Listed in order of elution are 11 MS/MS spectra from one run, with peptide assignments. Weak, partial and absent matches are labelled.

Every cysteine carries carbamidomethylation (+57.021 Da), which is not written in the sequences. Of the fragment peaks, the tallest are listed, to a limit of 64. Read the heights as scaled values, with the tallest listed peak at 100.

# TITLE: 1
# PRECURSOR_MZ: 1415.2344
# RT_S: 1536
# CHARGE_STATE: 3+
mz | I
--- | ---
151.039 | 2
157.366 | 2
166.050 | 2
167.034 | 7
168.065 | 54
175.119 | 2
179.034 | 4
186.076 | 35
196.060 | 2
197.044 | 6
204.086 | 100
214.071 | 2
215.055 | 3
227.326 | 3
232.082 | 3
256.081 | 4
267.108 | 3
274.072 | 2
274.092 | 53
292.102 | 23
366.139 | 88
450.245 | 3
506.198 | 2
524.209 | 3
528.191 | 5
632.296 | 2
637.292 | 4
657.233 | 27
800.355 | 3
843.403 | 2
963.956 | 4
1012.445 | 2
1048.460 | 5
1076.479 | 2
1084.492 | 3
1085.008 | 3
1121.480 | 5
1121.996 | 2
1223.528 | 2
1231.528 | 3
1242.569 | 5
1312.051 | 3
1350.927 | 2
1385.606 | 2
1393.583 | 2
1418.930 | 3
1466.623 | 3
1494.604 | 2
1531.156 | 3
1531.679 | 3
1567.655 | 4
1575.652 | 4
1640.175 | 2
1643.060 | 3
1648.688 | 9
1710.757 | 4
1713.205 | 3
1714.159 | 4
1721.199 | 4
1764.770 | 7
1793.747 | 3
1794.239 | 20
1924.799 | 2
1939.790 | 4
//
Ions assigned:
175.119: y1
450.245: y3
267.108: b2
524.209: b5
637.292: b6
800.355: b7
1012.445: b9
506.198: b5-H2O
168.065: oxonium HexNAc-2H2O
186.076: oxonium HexNAc-H2O
204.086: oxonium HexNAc
274.092: oxonium NeuAc-H2O
292.102: oxonium NeuAc
366.139: oxonium HexHexNAc
528.191: oxonium Hex2HexNAc
657.233: oxonium HexHexNAcNeuAc
1048.460: Y1 2+
1312.051: Y4 2+
Proposed peptide: EHEGAIYPDN[+2350.8304]TTDFQR
How sure: 0.90
PTMs: an N-glycan of composition HexNAc4Hex5Fuc1NeuAc2 on N10 | Calculated mass: 4242.6640 Da | Precursor neutral mass: 4242.681 Da | Order not shown by the fragments: E1-H2, E3-A5, P8-D9, N10-D13, F14-Q15

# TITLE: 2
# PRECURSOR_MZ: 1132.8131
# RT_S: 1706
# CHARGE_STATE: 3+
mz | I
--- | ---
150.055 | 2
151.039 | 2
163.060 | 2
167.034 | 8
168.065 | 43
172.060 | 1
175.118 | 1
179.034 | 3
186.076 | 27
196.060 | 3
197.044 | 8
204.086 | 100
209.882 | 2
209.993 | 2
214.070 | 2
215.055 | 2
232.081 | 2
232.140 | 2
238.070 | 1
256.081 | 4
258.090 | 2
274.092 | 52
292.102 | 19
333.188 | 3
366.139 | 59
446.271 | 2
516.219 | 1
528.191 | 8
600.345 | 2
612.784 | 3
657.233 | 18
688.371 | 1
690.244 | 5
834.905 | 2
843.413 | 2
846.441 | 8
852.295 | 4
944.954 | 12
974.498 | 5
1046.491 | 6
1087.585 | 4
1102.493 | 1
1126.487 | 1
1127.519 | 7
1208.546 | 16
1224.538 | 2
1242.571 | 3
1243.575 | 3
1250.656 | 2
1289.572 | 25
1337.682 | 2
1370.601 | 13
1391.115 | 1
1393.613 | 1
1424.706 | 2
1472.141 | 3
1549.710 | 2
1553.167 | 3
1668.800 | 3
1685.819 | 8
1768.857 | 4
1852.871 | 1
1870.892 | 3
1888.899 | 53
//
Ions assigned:
175.118: y1
232.140: y2
333.188: y3
446.271: y4
688.371: y6
846.441: y8
974.498: y9
1087.585: y10
1250.656: y11
1337.682: y12
1424.706: y13
168.065: oxonium HexNAc-2H2O
186.076: oxonium HexNAc-H2O
204.086: oxonium HexNAc
274.092: oxonium NeuAc-H2O
292.102: oxonium NeuAc
366.139: oxonium HexHexNAc
528.191: oxonium Hex2HexNAc
657.233: oxonium HexHexNAcNeuAc
843.413: Y0 2+
944.954: Y1 2+
1046.491: Y2 2+
1127.519: Y3 2+
1208.546: Y4 2+
1289.572: Y5 2+
1685.819: Y0
1888.899: Y1
Proposed peptide: FN[+1710.5977]SSYLQGTNQITGR
How sure: 0.90
PTMs: an N-glycan of composition HexNAc3Hex5NeuAc1 on N2 | Calculated mass: 3395.4146 Da | Precursor neutral mass: 3395.417 Da | Order not shown by the fragments: F1-N2, G8-T9, N10-Q11

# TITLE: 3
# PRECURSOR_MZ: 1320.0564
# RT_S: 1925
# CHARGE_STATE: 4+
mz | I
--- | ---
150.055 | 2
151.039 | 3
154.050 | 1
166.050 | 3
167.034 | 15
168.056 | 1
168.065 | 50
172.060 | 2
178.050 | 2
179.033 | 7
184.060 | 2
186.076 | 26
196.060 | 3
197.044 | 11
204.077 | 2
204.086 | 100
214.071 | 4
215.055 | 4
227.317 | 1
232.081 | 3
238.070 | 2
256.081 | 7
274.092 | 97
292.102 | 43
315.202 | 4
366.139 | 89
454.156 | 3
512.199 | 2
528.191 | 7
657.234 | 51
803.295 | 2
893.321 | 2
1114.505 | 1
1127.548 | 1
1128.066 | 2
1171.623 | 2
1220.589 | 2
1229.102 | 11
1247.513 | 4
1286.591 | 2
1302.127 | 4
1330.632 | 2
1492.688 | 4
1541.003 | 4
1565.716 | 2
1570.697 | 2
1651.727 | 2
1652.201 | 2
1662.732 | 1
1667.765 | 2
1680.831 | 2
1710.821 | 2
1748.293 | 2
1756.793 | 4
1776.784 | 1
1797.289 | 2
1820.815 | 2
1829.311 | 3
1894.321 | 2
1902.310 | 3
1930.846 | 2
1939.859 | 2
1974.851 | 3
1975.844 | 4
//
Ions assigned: none made
Proposed peptide: unknown
Precursor neutral mass: 5276.196 Da

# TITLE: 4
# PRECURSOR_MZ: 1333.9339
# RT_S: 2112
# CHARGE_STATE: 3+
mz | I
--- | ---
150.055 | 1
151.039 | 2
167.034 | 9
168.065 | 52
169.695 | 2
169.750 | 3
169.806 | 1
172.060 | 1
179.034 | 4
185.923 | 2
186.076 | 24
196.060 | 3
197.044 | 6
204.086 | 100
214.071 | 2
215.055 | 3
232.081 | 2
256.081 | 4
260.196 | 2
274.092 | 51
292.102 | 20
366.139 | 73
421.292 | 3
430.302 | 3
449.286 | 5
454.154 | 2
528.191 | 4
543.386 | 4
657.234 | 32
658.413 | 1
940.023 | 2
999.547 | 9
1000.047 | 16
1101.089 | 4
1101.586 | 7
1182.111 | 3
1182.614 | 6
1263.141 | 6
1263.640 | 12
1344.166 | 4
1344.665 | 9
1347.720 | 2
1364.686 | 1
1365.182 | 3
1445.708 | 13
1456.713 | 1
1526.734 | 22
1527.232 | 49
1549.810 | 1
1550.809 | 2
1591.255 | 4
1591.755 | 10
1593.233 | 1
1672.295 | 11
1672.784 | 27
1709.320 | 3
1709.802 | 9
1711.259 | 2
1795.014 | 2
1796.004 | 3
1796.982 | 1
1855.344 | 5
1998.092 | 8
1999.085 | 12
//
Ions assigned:
260.196: y2
430.302: y4
543.386: y5
658.413: y6
449.286: b4
421.292: a4
168.065: oxonium HexNAc-2H2O
186.076: oxonium HexNAc-H2O
204.086: oxonium HexNAc
274.092: oxonium NeuAc-H2O
292.102: oxonium NeuAc
366.139: oxonium HexHexNAc
528.191: oxonium Hex2HexNAc
657.234: oxonium HexHexNAcNeuAc
999.547: Y1 2+
1101.089: Y2 2+
1182.111: Y3 2+
1263.141: Y4 2+
1344.166: Y5 2+
1795.014: Y0
1998.092: Y1
1000.047: Y1 2+ iso1
1101.586: Y2 2+ iso1
1182.614: Y3 2+ iso1
1263.640: Y4 2+ iso1
1344.665: Y5 2+ iso1
1796.004: Y0 iso1
1999.085: Y1 iso1
Proposed peptide: VVLHPN[+2204.7724]YSQVDIGLIK
How sure: 0.90
PTMs: an N-glycan of composition HexNAc4Hex5NeuAc2 on N6 | Calculated mass: 3998.7764 Da | Precursor neutral mass: 3998.780 Da | Order not shown by the fragments: V1-H4, P5-V10, G13-L14, I15-K16

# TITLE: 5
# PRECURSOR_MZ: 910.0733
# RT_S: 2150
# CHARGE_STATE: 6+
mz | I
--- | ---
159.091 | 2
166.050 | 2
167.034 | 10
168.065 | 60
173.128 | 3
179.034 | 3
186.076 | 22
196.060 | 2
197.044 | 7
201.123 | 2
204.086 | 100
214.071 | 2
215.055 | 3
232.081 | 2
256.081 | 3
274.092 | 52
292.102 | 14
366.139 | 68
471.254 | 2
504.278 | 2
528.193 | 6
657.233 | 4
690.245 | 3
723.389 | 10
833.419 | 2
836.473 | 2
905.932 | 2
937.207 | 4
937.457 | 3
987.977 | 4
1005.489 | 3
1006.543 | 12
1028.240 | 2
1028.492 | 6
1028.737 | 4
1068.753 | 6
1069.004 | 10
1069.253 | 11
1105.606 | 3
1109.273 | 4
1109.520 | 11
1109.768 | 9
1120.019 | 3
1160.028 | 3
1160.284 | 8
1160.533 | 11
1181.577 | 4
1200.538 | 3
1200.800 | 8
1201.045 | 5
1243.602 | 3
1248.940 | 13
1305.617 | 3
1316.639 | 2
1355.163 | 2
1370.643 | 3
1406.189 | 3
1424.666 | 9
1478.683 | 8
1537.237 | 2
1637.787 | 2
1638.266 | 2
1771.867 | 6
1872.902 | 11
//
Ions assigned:
723.389: y6
1006.543: y9
1105.606: y10
1005.489: y18 2+
1305.617: y24 2+
1355.163: y25 2+
937.457: y26 3+
201.123: b2
471.254: b5
833.419: b8
173.128: a2
168.065: oxonium HexNAc-2H2O
186.076: oxonium HexNAc-H2O
204.086: oxonium HexNAc
274.092: oxonium NeuAc-H2O
292.102: oxonium NeuAc
366.139: oxonium HexHexNAc
528.193: oxonium Hex2HexNAc
657.233: oxonium HexHexNAcNeuAc
1028.240: Y3 4+
1068.753: Y4 4+
1109.273: Y5 4+
1248.940: Y1 3+
1316.639: Y2 3+
1370.643: Y3 3+
1424.666: Y4 3+
1478.683: Y5 3+
1872.902: Y1 2+
1028.492: Y3 4+ iso1
1028.737: Y3 4+ iso2
1069.004: Y4 4+ iso1
1069.253: Y4 4+ iso2
1109.520: Y5 4+ iso1
1109.768: Y5 4+ iso2
Proposed peptide: SLGNVN[+1913.6770]FTVSAEALESQELCGTEVPSVPEHGRK
How sure: 0.90
PTMs: an N-glycan of composition HexNAc4Hex5NeuAc1 on N6 | Calculated mass: 5454.3925 Da | Precursor neutral mass: 5454.396 Da | Order not shown by the fragments: S1-L2, G3-V5, N6-F7, S10-E15, S16-E23, P25-V27, P28-K33

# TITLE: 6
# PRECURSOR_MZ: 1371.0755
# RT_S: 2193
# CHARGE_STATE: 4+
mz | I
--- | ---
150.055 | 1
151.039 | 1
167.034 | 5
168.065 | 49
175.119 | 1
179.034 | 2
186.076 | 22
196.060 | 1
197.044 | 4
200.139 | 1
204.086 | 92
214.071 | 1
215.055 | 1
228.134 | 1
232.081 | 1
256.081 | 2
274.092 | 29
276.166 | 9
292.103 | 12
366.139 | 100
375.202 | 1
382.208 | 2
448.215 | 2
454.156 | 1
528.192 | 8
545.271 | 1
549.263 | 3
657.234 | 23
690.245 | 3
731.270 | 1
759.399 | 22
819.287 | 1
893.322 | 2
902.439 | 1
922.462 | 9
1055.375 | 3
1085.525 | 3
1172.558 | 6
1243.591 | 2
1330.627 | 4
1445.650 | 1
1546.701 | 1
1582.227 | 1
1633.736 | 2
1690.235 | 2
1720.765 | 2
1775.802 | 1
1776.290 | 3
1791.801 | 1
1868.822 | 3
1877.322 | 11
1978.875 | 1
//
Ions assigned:
175.119: y1
276.166: y2
448.215: y4
549.263: y5
759.399: y7
922.462: y8
1085.525: y9
1172.558: y10
1243.591: y11
1330.627: y12
1445.650: y13
1546.701: y14
1633.736: y15
1720.765: y16
1791.801: y17
228.134: b2
375.202: b3
902.439: b8-NH3
200.139: a2
168.065: oxonium HexNAc-2H2O
186.076: oxonium HexNAc-H2O
204.086: oxonium HexNAc
366.139: oxonium HexHexNAc
528.192: oxonium Hex2HexNAc
1775.802: Y0 2+
1877.322: Y1 2+
1978.875: Y2 2+
382.208: internal PGLN
545.271: internal PGLNY
1776.290: Y0 2+ iso1
Proposed peptide: QVFPGLNYCTSGAYSNASSTDSASYYPLTGDTR, glycosylated (about 1931 Da of glycan, composition uncertain)
How sure: 0.90
Precursor neutral mass: 5480.273 Da

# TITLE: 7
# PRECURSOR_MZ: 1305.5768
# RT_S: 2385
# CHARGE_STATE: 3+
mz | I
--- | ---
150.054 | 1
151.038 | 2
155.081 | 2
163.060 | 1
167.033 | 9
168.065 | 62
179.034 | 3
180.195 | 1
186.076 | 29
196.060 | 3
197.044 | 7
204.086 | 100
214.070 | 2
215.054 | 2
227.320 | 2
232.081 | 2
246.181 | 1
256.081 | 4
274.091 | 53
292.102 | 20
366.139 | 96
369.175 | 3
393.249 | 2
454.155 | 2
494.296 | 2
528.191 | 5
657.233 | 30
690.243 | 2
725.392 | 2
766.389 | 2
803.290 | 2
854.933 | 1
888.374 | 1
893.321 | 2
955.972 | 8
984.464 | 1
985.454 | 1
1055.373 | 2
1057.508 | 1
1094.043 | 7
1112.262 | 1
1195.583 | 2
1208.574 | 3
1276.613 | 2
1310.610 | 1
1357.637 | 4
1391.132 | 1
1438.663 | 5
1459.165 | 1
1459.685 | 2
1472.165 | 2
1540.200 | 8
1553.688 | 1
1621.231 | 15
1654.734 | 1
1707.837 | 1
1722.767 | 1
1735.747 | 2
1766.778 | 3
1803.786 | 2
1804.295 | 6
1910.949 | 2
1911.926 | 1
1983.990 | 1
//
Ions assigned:
246.181: y2
393.249: y3
494.296: y4
1707.837: y16
168.065: oxonium HexNAc-2H2O
186.076: oxonium HexNAc-H2O
204.086: oxonium HexNAc
366.139: oxonium HexHexNAc
528.191: oxonium Hex2HexNAc
1094.043: Y1 2+
1195.583: Y2 2+
1276.613: Y3 2+
1357.637: Y4 2+
1438.663: Y5 2+
1983.990: Y0
155.081: internal PG
369.175: internal PGVD
Proposed peptide: IYPGVDFGGEELNVTFVK plus an N-glycan near 1931 Da; its composition is open
How sure: 0.90
Precursor neutral mass: 3913.709 Da

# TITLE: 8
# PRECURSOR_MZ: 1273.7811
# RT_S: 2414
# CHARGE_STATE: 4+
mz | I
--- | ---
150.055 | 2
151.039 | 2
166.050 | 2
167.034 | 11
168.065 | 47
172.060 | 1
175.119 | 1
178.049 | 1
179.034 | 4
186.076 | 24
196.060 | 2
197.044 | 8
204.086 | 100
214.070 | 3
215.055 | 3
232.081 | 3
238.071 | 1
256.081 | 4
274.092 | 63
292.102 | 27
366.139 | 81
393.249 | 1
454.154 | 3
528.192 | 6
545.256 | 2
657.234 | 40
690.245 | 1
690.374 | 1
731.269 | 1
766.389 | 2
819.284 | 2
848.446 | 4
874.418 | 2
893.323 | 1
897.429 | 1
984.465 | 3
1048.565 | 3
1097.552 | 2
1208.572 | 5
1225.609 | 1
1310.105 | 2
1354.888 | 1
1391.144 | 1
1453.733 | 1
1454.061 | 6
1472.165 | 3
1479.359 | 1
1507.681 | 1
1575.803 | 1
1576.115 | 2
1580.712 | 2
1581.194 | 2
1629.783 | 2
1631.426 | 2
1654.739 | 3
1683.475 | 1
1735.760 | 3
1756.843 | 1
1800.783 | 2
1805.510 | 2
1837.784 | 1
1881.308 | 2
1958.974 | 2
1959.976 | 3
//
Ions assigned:
393.249: y3
766.389: y7
897.429: y8
984.465: y9
1097.552: y10
1225.609: y11
1756.843: y16
1208.572: y11-NH3
168.065: oxonium HexNAc-2H2O
186.076: oxonium HexNAc-H2O
204.086: oxonium HexNAc
274.092: oxonium NeuAc-H2O
292.102: oxonium NeuAc
366.139: oxonium HexHexNAc
528.192: oxonium Hex2HexNAc
657.234: oxonium HexHexNAcNeuAc
1310.105: Y2 2+
1391.144: Y3 2+
1472.165: Y4 2+
Proposed peptide: TLNQSSDELQLSMGNAMFVK, glycosylated (about 2879 Da of glycan, composition uncertain)
How sure: 0.90
Precursor neutral mass: 5091.095 Da

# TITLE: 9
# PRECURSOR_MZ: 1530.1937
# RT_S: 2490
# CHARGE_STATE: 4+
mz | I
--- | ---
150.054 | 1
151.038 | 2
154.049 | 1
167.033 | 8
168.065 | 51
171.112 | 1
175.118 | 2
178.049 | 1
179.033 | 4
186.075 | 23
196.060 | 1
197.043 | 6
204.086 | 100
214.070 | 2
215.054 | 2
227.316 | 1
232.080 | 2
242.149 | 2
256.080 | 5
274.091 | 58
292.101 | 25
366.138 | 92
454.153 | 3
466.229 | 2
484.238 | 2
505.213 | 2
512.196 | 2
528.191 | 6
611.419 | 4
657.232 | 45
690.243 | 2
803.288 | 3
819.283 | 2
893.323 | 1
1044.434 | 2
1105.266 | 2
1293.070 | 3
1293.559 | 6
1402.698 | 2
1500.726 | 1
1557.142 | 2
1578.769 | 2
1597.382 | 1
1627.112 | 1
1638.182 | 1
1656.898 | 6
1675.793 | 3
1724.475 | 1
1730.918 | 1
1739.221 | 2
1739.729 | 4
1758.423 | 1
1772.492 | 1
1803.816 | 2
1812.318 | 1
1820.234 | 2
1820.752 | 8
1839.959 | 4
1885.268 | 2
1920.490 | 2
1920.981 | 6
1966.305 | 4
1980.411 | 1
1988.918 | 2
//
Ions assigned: none made
Proposed peptide: no reliable match
Precursor neutral mass: 6116.746 Da

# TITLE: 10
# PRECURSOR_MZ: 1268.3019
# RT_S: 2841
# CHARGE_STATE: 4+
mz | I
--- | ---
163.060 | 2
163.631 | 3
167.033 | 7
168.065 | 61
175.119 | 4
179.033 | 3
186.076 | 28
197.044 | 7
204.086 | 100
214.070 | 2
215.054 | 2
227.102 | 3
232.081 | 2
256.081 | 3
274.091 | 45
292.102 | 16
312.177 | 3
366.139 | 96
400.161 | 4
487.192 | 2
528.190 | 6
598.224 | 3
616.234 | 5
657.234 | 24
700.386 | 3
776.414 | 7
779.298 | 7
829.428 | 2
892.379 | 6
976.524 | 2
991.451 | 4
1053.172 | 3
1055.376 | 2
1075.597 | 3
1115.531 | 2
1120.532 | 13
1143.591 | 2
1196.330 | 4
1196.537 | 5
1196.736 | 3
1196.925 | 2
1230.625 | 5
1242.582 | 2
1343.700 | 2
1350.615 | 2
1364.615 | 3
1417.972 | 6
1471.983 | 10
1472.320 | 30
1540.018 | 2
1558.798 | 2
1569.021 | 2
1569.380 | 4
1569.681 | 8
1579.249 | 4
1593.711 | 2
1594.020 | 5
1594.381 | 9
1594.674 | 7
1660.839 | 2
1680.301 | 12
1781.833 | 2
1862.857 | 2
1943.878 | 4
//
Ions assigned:
175.119: y1
312.177: y2
700.386: y5
829.428: y6
1143.591: y9
1230.625: y10
1343.700: y11
1558.798: y13
400.161: b3
487.192: b4
616.234: b5
779.298: b6
892.379: b7
991.451: b8
598.224: b5-H2O
168.065: oxonium HexNAc-2H2O
186.076: oxonium HexNAc-H2O
204.086: oxonium HexNAc
274.091: oxonium NeuAc-H2O
292.102: oxonium NeuAc
366.139: oxonium HexHexNAc
528.190: oxonium Hex2HexNAc
657.234: oxonium HexHexNAcNeuAc
1120.532: Y1 3+
1680.301: Y1 2+
1781.833: Y2 2+
1862.857: Y3 2+
1943.878: Y4 2+
Proposed peptide: DFHSEYIVSASN[+1913.6770]FTSQLSSQVEQFLHR
How sure: 0.90
PTMs: an N-glycan of composition HexNAc4Hex5NeuAc1 on N12 | Calculated mass: 5069.1719 Da | Precursor neutral mass: 5069.178 Da | Order not shown by the fragments: D1-H3, S9-T14, S15-Q16, S19-V21, Q23-L25

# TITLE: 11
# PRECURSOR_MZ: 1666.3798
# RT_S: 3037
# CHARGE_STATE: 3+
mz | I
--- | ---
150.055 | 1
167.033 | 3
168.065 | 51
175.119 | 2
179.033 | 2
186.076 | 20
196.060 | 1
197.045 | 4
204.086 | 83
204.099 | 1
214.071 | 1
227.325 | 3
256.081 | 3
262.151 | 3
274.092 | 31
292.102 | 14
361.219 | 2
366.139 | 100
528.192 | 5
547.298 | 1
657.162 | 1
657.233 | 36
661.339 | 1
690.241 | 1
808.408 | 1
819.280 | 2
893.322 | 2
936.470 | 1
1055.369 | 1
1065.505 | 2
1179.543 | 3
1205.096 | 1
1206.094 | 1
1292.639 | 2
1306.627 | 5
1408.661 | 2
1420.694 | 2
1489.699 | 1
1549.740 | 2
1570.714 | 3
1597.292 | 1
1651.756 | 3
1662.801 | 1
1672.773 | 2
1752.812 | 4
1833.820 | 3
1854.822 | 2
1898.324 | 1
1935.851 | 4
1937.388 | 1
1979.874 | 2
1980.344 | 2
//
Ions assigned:
175.119: y1
262.151: y2
361.219: y3
547.298: y4
661.339: y5
808.408: y6
936.470: y7
1065.505: y8
1179.543: y9
1292.639: y10
1420.694: y11
1549.740: y12
1662.801: y13
168.065: oxonium HexNAc-2H2O
186.076: oxonium HexNAc-H2O
204.086: oxonium HexNAc
366.139: oxonium HexHexNAc
528.192: oxonium Hex2HexNAc
1205.096: Y0 2+
1306.627: Y1 2+
Proposed peptide: MLNTSSLLEQLNEQFNWVSR carrying about 2588 Da of N-glycan of unsettled composition
How sure: 0.90
Precursor neutral mass: 4996.118 Da

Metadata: Recorded for this sample: material: plasma. Proteolytic enzyme: trypsin. Fragmentation used: HCD.